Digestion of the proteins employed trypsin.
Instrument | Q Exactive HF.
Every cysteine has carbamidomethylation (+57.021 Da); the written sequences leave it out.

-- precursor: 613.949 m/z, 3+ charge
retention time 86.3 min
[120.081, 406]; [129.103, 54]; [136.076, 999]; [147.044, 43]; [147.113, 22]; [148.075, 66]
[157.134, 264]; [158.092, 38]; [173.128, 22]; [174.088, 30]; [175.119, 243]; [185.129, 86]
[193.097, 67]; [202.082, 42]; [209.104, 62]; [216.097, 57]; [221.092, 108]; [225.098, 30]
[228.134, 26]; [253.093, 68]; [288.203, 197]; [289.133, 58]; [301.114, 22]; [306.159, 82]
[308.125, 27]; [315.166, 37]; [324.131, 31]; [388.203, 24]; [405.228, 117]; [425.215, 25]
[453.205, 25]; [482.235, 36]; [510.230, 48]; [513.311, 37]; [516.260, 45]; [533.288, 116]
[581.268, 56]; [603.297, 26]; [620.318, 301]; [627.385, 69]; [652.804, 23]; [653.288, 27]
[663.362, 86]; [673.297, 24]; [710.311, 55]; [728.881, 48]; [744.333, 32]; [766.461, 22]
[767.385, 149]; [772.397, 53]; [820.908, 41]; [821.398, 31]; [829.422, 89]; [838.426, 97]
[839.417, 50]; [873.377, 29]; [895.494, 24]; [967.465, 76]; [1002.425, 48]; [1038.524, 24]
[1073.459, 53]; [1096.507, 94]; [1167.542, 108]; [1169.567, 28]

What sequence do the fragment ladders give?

For precursor m/z 613.949 and charge 3+: neutral mass 1838.825 Da.

In the y series, reading runs from the C-terminus and begins at water plus a proton (19.018):
y1 175.119: +156.101 = R
y2 306.159: +131.040 = M
y3 405.228: +99.069 = V
y4 533.288: +128.060 = Q
y5 620.318: +87.030 = S
y6 767.385: +147.067 = F
y7 838.426: +71.041 = A
y8 967.465: +129.039 = E
y9 1096.507: +129.042 = E
y10 1167.542: +71.035 = A
The whole peptide (MH+) lies 672.29 above the last y ion, matching an unresolved gap

b-ion series, N-terminus onward, starting at 1.007 (a proton):
b2 221.092: +220.085 = possibly G + Y (order not shown)
b3 308.125: +87.033 = S
b ion 673.297: +365.172 = an unresolved gap
b ion 744.333: +71.036 = A
b ion 873.377: +129.044 = E
b ion 1002.425: +129.048 = E
b ion 1073.459: +71.034 = A

What the steps support is [220.085 Da]S[365.172 Da]AEEAFSQVMR; they leave the rest open.

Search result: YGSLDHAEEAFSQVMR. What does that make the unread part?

The gap of 220.085 is YG, calculated 220.085.
The gap of 365.172 is LDH, calculated 365.170.
Calculated mass 1838.826 Da; observed 1838.825 Da.

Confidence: 99%
Peak labels:
  120.081 Imm-F
  136.076 Imm-Y
  158.092 y1-NH3
  175.119 y1
  193.097 a2
  209.104 int. HA
  216.097 int. SQ
  221.092 b2
  225.098 int. DH-CO
  228.134 int. QV
  253.093 int. DH
  289.133 y2-NH3
  306.159 y2
  308.125 b3
  315.166 int. SQV
  324.131 int. DHA
  388.203 y3-NH3
  405.228 y3
  516.260 y4-NH3
  533.288 y4
  603.297 y5-NH3
  620.318 y5
  652.804 y11++
  673.297 b6
  710.311 y12++
  744.333 b7
  767.385 y6
  821.398 y7-NH3
  838.426 y7
  873.377 b8
  967.465 y8
  1002.425 b9
  1073.459 b10
  1096.507 y9
  1167.542 y10